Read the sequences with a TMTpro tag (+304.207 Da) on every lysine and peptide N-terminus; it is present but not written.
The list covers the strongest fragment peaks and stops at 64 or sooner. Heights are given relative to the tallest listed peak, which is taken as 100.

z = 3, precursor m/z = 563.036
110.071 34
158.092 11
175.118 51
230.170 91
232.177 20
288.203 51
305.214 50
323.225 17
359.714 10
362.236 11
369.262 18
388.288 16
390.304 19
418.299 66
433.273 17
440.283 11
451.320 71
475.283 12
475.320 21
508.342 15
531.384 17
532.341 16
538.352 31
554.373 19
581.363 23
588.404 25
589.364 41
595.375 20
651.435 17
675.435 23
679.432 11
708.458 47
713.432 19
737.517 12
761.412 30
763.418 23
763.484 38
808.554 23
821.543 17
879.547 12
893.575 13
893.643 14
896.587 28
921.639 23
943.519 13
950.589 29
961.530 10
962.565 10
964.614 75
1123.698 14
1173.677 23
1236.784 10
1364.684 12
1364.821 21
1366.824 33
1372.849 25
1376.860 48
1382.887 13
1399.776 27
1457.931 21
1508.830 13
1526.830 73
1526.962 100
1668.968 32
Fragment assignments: 451.320 y1, 679.432 y3, 879.547 y5, 950.589 y6, 737.517 b1, 369.262 b1^2+, 808.554 b2, 921.639 b3, 1123.698 b5, 1236.784 b6, 893.643 a3, 305.214 cleaved tag
Proposed sequence: KAISDLK
Estimated confidence: 0.85
Other contenders: KELGSIK (0.05)
The evidence is split between these peptides.
Mods: only the fixed ones | Chemical formula: C58[13C]21H138N12[15N]6O20 | Share of listed intensity explained: 16% | Cleavages seen: 6 of 6 | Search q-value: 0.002 | From protein: DnaJ homolog subfamily C member 3 (Dnajc3, Q91YW3)

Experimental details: The sample under study is from Mus musculus. Tissue pulverised in liquid nitrogen; whole-tissue lysate in Laemmli buffer or low-soluble fraction after SDS/water washes; S-Trap trypsin digestion, TMT16plex labelling, high-pH RP fractionation; nano-LC C18 on Orbitrap Fusion Lumos, positive DDA. Recorded for this sample: strain: C57BL/6J; genotype: wild type; mixed in run: ages 6, 15, 24 and 30 months. Peptides were produced with trypsin as the protease. The instrument was Orbitrap Fusion Lumos.